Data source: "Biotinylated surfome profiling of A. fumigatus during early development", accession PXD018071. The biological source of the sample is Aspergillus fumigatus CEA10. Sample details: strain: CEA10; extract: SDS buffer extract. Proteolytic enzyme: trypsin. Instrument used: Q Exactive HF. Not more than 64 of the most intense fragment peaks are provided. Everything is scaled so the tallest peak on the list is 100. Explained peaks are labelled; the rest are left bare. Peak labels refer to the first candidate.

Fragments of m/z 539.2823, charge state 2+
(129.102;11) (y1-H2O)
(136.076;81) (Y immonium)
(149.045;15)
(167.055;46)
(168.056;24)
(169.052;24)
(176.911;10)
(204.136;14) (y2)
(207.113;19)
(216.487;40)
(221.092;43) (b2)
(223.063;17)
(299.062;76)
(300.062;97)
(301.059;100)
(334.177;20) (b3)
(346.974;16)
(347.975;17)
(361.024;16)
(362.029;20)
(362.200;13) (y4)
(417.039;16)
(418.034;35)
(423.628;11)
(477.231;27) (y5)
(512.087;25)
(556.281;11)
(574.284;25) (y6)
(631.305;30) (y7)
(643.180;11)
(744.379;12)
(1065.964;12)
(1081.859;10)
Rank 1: YGLLGPN[Deamidated]GTGK
Confidence in the match: 98%
Modified residues: deamidation on N7 | Calculated mass: 1076.5502 Da | Precursor error: -0.2 ppm | Observed mass: 1076.550 Da | Order not shown by the fragments: Y1-G2, G8-T9, G10-K11